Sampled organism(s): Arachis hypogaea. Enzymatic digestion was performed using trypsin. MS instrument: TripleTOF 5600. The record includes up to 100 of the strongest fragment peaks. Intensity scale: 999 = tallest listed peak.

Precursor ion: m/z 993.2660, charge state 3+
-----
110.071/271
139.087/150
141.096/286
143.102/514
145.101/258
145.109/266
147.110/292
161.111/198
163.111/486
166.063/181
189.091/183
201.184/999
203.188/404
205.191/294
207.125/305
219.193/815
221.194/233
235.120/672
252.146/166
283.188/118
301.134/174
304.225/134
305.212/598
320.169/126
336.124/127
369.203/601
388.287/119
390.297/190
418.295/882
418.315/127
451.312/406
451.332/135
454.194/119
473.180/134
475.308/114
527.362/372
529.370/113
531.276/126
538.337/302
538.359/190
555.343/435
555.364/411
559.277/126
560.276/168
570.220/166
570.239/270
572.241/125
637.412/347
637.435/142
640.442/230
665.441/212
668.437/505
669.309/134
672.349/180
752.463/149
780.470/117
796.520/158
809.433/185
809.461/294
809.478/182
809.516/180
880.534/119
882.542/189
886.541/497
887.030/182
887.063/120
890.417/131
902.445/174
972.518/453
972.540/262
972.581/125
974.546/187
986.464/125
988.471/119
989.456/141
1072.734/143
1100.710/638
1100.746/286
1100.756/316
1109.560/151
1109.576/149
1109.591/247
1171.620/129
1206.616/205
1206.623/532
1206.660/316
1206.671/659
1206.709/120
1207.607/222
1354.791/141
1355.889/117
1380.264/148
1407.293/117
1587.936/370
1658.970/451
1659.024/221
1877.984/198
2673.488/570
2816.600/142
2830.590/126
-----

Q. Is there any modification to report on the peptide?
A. Yes; an iTRAQ 8-plex tag on the N-terminus, an iTRAQ 8-plex tag on K4 and an iTRAQ 8-plex tag on K18.

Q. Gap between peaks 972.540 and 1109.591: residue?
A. A difference of 137.051 is observed; it matches histidine (H), residue mass 137.059.

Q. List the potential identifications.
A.
- (+304.21)-LHLK(+304.21)PWGFALPHYGDVSK(+304.21) (0.99)

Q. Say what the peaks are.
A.
mz,ion
110.07,imm H
305.21,tag ion
390.30,a1
418.30,b1
451.31,y1
473.18,internal-HYGD
527.36,a2
538.36,y2
555.36,b2
637.41,y3
640.44,a3
668.44,b3
672.35,internal-PWGFAL
809.46,y5
886.54,b10^2+
972.54,y6
1100.75,b4
1109.59,y7
1206.66,y8
1587.94,b8
1659.02,b9
1877.98,y14

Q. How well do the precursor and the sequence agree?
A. The calculated m/z is 993.2441, so the error is +22.0 ppm.

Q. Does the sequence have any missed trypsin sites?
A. None present.

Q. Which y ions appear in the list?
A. y1, y2, y3, y5, y6, y7, y8 and y14.

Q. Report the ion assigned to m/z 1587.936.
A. m/z 1587.936 is assigned as b8, that is, the first 8 residues (LHLKPWGF), charge 1+.